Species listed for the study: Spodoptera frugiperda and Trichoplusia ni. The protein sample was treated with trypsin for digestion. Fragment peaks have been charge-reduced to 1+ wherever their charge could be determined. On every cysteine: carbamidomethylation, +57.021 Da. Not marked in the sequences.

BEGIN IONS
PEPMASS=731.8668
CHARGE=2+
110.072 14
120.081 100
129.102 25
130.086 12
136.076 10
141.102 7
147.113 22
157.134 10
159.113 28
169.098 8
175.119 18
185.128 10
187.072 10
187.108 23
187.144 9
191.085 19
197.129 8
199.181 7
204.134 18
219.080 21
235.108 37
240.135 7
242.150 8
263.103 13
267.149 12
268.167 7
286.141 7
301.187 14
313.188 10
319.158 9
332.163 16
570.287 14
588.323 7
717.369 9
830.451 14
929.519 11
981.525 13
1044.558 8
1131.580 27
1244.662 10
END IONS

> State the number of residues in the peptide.
A total of 12 residues.

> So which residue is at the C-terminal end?
Arginine, symbol R.

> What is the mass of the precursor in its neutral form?
Neutral mass = 2 × (m/z − 1.00728) = 1461.719 Da.

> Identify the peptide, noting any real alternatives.
M[Oxidation]ALSDVLEVWQR
Probability: 0.90

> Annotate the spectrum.
175.119 is y1; 191.085 is a2; 219.080 is b2; 268.167 is b3-CH4SO; 332.163 is b3; 588.323 is y4; 717.369 is y5; 830.451 is y6; 929.519 is y7; 1131.580 is y9; 1244.662 is y10

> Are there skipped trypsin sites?
Count: 0.

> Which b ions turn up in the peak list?
b2 and b3.